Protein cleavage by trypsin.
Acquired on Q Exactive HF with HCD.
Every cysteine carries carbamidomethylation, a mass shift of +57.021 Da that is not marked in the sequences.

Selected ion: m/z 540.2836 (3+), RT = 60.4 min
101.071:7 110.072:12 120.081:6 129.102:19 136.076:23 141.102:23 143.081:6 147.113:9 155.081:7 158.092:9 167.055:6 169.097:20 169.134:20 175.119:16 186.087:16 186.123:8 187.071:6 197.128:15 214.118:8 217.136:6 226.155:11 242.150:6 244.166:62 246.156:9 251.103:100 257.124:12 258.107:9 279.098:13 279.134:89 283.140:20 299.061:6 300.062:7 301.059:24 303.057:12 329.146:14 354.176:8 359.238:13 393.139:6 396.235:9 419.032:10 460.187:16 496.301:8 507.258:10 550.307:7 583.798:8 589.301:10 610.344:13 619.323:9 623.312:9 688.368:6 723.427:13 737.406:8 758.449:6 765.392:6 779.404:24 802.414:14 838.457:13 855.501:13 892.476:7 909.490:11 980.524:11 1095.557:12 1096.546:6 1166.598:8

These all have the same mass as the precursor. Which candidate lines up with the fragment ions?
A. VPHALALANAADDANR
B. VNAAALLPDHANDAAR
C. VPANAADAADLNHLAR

VPANAADAADLNHLAR, labeled C.

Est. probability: 99%
Peaks accounted for:
110.072	imm(H)
158.092	y1-NH3
169.134	a2
175.119	y1
197.128	b2
246.156	y2
257.124	int(ANA)
258.107	int(AAD)
283.140	int(PAN)
329.146	int(AADA)
354.176	int(PANA)
359.238	y3
496.301	y4
507.258	b6-NH3
583.798	y11^2
610.344	y5
619.323	y12^2
723.427	y6
838.457	y7
892.476	y8-NH3
909.490	y8
980.524	y9
1095.557	y10
1166.598	y11